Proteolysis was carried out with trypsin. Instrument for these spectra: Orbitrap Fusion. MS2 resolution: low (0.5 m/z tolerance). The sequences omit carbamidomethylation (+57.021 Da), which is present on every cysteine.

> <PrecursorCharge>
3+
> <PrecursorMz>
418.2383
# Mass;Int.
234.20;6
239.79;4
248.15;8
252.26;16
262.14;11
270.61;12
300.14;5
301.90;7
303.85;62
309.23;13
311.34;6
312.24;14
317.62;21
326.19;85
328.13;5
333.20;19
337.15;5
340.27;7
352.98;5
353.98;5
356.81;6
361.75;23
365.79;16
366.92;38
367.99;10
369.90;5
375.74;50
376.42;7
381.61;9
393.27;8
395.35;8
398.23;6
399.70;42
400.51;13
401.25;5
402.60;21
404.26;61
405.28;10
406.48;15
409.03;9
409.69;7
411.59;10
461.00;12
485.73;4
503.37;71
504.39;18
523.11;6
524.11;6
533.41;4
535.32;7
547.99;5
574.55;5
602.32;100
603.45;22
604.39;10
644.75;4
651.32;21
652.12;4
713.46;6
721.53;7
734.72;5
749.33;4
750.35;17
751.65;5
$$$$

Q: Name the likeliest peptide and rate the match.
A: ASHQVQVVAVSK
Est. probability: 99%

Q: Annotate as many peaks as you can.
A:
m/z 234.20: y2
m/z 252.26: y5^2
m/z 262.14: b5^2
m/z 326.19: b6^2
m/z 333.20: y3
m/z 365.79: y7^2 or y10^3
m/z 366.92: b7-18^2
m/z 375.74: b7^2
m/z 404.26: y4
m/z 405.28: y4+i
m/z 461.00: b9^2
m/z 503.37: y5
m/z 504.39: y5+i
m/z 547.99: y10^2
m/z 602.32: y6
m/z 603.45: y6+i
m/z 651.32: b6
m/z 652.12: b6+i
m/z 750.35: b7

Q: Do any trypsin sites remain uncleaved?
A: Count: 0.